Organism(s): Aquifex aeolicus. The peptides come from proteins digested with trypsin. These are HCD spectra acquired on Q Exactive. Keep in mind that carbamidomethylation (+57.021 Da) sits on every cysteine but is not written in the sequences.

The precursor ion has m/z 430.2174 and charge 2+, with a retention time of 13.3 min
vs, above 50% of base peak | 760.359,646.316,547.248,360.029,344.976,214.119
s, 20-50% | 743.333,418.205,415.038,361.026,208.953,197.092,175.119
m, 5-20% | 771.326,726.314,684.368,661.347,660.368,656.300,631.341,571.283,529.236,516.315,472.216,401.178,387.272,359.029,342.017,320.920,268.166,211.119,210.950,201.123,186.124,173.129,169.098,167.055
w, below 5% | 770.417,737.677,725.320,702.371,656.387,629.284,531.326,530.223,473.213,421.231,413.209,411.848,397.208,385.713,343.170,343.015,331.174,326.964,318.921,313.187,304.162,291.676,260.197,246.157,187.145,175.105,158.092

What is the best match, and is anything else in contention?
#1 VNVENER (secure, 99%)

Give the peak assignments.
* 158.092 = y1-NH3
* 175.119 = y1
* 186.124 = a2
* 197.092 = b2-NH3
* 214.119 = b2
* 304.162 = y2
* 313.187 = b3
* 401.178 = y3-NH3
* 418.205 = y3
* 529.236 = y4-H2O
* 530.223 = y4-NH3
* 547.248 = y4
* 629.284 = y5-NH3
* 646.316 = y5
* 743.333 = y6-NH3
* 760.359 = y6
Probable second peptide in the scan: ARDEVLR (2+, m/z 429.74): b3 343.170, y3 387.272, b4 472.216, y4 516.315, b5 571.283, y5 631.341, b6 684.368